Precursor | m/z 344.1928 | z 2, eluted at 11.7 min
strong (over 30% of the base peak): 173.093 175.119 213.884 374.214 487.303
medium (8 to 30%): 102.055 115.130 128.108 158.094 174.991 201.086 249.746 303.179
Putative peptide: AEIAAGR [weak, 50%]; AELAAGR [weak, 50%]
Labelled peaks under the best match: 175.119 -> y1; 374.214 -> y4; 173.093 -> a2; 487.303 -> y5; 201.086 -> b2; 158.094 -> y1-NH3; 303.179 -> y3; 102.055 -> imm E

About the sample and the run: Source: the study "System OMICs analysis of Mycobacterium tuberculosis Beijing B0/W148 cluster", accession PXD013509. The sample was sourced from Mycobacterium tuberculosis. Sample conditions: material: cells; medium: Middlebrook 7H9 with OADC; extract: whole-cell lysate, in-gel trypsin digest. The digesting enzyme was trypsin. Instrument: Q Exactive.